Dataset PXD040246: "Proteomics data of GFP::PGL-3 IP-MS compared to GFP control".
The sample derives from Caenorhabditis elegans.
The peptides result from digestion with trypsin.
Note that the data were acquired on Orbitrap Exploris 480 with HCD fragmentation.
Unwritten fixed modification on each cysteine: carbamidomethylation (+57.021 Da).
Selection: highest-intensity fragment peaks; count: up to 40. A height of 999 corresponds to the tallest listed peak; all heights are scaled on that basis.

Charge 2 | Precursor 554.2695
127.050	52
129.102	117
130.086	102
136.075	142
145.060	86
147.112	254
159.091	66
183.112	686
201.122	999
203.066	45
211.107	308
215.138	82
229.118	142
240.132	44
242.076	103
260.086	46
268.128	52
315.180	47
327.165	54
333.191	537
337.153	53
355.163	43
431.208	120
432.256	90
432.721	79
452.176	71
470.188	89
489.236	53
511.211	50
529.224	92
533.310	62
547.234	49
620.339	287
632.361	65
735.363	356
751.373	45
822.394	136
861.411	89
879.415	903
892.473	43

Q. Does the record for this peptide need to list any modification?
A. No reportable modification.

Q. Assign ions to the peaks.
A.
mz,ion
147.112,y1 +K
333.191,y2 +W
432.256,y3 +V
533.310,y4 +T
620.339,y5 +S
735.363,y6 +D
822.394,y7 +S
879.415,y8 +G
229.118,b2 +EV
129.102,y1-18
130.086,y1-17
315.180,y2-18
861.411,y8-18
431.208,y8-18^2
211.107,b2-18
268.128,b3-18
355.163,b4-18
470.188,b5-18
201.122,a2
127.050,int. GS-18
145.060,int. GS
203.066,int. SD
242.076,int. GSD-18
260.086,int. GSD
159.091,immonium W

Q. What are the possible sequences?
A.
#1 EVGSDSTVWK (confidence 99%)

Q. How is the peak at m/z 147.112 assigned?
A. The ion y1 gives the peak at m/z 147.112; it corresponds to the last residue (K), charge 1+.